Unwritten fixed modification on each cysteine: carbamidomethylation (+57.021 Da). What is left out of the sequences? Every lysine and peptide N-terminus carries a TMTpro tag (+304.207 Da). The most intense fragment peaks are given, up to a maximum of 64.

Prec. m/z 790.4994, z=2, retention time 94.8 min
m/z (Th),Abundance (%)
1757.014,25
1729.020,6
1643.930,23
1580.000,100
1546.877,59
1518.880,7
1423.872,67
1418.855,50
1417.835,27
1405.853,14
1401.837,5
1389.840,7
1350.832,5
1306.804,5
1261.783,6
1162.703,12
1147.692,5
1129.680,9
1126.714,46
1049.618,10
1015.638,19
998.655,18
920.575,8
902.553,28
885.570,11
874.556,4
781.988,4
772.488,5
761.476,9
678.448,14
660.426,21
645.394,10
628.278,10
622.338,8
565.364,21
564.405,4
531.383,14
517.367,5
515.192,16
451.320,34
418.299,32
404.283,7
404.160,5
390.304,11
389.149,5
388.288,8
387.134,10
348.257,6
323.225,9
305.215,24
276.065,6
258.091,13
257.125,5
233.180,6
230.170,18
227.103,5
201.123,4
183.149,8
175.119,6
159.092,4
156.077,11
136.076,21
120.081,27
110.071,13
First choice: LLEELLNK (confidence 99%)
Molecular formula: C60[13C]14H128N12[15N]4O20
Error: +0.0 ppm
Intensity explained: 36%
Source protein: Exocyst complex component 2 (Exoc2, O54921)
Taxon: Rattus norvegicus
Observed mass: 1578.984 Da
Order not fixed by the main ion series: E4-L5
Peaks accounted for:
y1	451.320
y2	565.364
y3	678.448
y5	920.575
y6	1049.618
y7	1162.703
b1	418.299
b2	531.383
b3	660.426
b5	902.553
b6	1015.638
b7	1129.680
a1	390.304
a5	874.556
prec-NH3^2+	781.988
prec	1580.000
whole tag	305.215

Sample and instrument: The sample was obtained from Rattus norvegicus. Sample conditions: material: hippocampus; time: young adult (8 weeks old at start); tmt mix: ethanol gavage and water gavage rats; fraction: 15. Proteins were subjected to digestion with trypsin. MS instrument: Q Exactive HF.